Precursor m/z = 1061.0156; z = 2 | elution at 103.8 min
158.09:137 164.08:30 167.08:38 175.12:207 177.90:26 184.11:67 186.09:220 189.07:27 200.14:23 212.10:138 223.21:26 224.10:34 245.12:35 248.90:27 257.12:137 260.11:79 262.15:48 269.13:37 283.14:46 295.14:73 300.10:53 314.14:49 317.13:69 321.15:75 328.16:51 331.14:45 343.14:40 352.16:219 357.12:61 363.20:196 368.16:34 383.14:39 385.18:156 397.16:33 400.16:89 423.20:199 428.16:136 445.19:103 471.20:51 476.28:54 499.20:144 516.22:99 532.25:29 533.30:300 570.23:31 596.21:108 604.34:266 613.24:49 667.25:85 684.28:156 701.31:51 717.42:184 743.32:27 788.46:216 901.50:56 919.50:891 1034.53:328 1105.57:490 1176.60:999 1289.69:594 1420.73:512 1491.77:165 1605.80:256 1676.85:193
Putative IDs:
1. NAMGAANAMIAADMALAGITSR, probability 99%
Mods: none | Chemical formula: C86H149N27O29S3 | Error: -0.5 ppm | Bonds covered: 19 of 21 | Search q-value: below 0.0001 | Measured neutral mass: 2120.017 Da | Order not shown by the fragments: N1-A2, G4-A5
Annotated peaks:
158.09 → a2
175.12 → y1
186.09 → b2
189.07 → MG internal
245.12 → y2-17
257.12 → AAN internal
260.11 → AMG internal
262.15 → y2
300.10 → b3-17
314.14 → GAAN internal
317.13 → b3
328.16 → AANA internal
331.14 → AMGA internal
357.12 → b4-17
363.20 → y3
428.16 → b5-17
445.19 → b5
476.28 → y4
499.20 → b6-17
516.22 → b6
533.30 → y5
604.34 → y6
613.24 → b7-17
684.28 → b8-17
701.31 → b8
717.42 → y7
788.46 → y8
901.50 → y9-18
919.50 → y9
1034.53 → y10
1105.57 → y11
1176.60 → y12
1289.69 → y13
1420.73 → y14
1491.77 → y15
1605.80 → y16
1676.85 → y17

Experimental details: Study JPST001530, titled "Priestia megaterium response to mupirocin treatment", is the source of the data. Sample from Priestia megaterium NBRC 15308 = ATCC 14581. Sample conditions: strain: NBRC 15308 (ATCC 14581). The protein sample was treated with trypsin for digestion. The experiment used Q Exactive as its mass spectrometer.